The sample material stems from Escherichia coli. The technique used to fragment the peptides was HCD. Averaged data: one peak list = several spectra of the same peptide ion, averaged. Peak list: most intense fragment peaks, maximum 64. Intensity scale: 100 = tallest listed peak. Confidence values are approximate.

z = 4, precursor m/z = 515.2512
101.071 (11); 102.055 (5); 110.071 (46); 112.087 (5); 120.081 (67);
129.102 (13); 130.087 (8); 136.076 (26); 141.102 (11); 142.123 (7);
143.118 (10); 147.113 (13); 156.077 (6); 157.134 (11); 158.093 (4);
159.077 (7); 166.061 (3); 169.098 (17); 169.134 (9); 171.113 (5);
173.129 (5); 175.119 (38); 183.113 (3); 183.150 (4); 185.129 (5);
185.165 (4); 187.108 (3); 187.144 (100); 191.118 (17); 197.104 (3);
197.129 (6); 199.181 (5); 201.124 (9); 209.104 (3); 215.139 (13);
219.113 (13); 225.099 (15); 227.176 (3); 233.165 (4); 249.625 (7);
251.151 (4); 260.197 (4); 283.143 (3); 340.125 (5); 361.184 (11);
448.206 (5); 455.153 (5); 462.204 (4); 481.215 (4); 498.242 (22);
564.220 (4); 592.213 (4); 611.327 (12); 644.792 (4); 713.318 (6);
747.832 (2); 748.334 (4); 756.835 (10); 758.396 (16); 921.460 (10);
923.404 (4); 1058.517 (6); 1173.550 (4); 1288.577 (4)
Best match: TIFAISHDDHYFIHADR
Probability: 99%
Alternative assignments: none
PTMs: none; Explained intensity: 75%; Backbone bonds with an ion: 12 of 16; Residues the ladder does not order: T1-I2, F3-I5, A15-D16
Peaks accounted for:
110.071 → H immonium
112.087 → R-NH3 immonium
120.081 → F immonium
136.076 → Y immonium
157.134 → internal AI-CO
158.093 → y1-NH3
173.129 → internal IS-CO
175.119 → y1
183.113 → internal IS-H2O
185.129 → internal AI
187.144 → a2
191.118 → internal FA-CO
197.104 → internal SH-CO
197.129 → b2-H2O
201.124 → internal IS
209.104 → internal HA
215.139 → b2
219.113 → internal FA
225.099 → internal SH
249.625 → y4++
251.151 → internal IH
340.125 → internal SHD
361.184 → y3
455.153 → internal SHDD
481.215 → y4-NH3
498.242 → y4
611.327 → y5
644.792 → y10++
713.318 → y11++
747.832 → y12-H2O++
748.334 → y12-H2O++ M+1
756.835 → y12++
758.396 → y6
921.460 → y7
1058.517 → y8
1173.550 → y9
1288.577 → y10